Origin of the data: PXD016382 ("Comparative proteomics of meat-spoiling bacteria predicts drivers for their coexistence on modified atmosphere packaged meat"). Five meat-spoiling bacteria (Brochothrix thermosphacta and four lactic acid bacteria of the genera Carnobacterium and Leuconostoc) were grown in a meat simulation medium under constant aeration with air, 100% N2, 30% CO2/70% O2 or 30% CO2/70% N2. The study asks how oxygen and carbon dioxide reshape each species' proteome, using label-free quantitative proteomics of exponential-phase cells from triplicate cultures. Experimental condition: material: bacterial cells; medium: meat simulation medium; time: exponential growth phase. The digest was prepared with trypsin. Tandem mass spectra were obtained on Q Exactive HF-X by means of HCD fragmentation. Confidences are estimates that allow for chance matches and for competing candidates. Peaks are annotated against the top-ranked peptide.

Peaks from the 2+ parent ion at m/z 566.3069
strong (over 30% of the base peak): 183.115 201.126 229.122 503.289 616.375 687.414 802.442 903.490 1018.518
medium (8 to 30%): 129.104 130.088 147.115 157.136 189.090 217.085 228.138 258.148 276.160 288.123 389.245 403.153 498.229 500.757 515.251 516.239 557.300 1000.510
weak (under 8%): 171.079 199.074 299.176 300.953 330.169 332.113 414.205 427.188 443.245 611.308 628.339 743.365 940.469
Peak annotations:
| m/z | ion |
|---|---|
| 229.122 | b2 |
| 903.490 | y8 |
| 201.126 | a2 |
| 687.414 | y6 |
| 1018.518 | y9 |
| 802.442 | y7 |
| 503.289 | y4 |
| 616.375 | y5 |
| 217.085 | internal-DT |
| 276.160 | y2 |
| 1000.510 | y9-H2O |
| 147.115 | y1 |
| 500.757 | y9-H2O^2 |
| 258.148 | y2-H2O |
| 389.245 | y3 |
| 288.123 | internal-TDA |
| 557.300 | parent-H2O^2 |
| 516.239 | b5 |
| 403.153 | internal-DTDA |
| 189.090 | internal-DT-CO |
| 228.138 | internal-LN |
| 130.088 | y1-NH3 |
| 129.104 | y1-H2O |
| 498.229 | b5-H2O |
| 299.176 | internal-ALN |
| 414.205 | internal-DALN |
| 330.169 | b3 |
| 199.074 | internal-DT-H2O |
| 332.113 | internal-DTD |
| 611.308 | b6-H2O |
| 427.188 | b4-H2O |
| 743.365 | b7 |
| 443.245 | y8-H2O^2 |
Peptide candidates:
1. LDTDALNIEK - very high
Modifications: none | Mass error: +15.3 ppm | Intensity explained: 89% | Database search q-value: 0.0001